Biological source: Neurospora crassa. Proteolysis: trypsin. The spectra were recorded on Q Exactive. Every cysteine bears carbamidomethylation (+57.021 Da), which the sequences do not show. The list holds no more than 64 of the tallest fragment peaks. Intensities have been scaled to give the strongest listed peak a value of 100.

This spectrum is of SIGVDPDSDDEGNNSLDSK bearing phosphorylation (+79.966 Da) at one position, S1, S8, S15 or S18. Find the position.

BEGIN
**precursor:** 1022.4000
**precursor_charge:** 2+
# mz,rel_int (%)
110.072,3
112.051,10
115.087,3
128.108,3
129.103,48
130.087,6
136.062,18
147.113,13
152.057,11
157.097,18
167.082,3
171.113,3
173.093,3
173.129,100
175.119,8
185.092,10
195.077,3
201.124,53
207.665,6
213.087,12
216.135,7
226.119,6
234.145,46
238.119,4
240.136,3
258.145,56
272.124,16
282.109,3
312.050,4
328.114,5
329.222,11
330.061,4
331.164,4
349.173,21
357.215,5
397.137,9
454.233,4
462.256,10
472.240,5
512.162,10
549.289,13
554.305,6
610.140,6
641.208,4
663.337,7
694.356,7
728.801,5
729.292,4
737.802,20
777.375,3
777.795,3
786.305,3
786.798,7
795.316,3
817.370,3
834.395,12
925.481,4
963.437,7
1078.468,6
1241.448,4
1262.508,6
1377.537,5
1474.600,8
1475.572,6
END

The modification is on S8: SIGVDPDS[+79.9663]DDEGNNSLDSK. The site that agrees with b2 at 201.124, b3 at 258.145 and y14²⁺ at 786.798 is S8 and not S1. y5 at 549.289, y6 at 663.337 and y8 at 834.395 can be matched with the modification on S8, but not with it on S15. The observation of y2 at 234.145, y3 at 349.173 and y5 at 549.289 is consistent with S8 and inconsistent with S18.

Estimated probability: 99%
What each peak is:
mz,ion
129.103,y1-H2O
130.087,y1-NH3
147.113,y1
157.097,int(GV)
171.113,int(IG)
173.129,a2
185.092,int(DP-CO)
201.124,b2
213.087,int(DP)
216.135,y2-H2O
234.145,y2
240.136,b3-H2O
258.145,b3
272.124,int(GVD)
328.114,int(DPD)
331.164,y3-H2O
349.173,y3
357.215,b4
454.233,b5-H2O
462.256,y4
472.240,b5
549.289,y5
610.140,int(PDS[+79.9663]DD)
663.337,y6
737.802,y14-H3PO4²⁺
777.375,y7
786.798,y14²⁺
795.316,y15-H3PO4²⁺
817.370,y8-NH3
834.395,y8
963.437,y9
1078.468,y10
1262.508,y12-H3PO4
1377.537,y13-H3PO4
1474.600,y14-H3PO4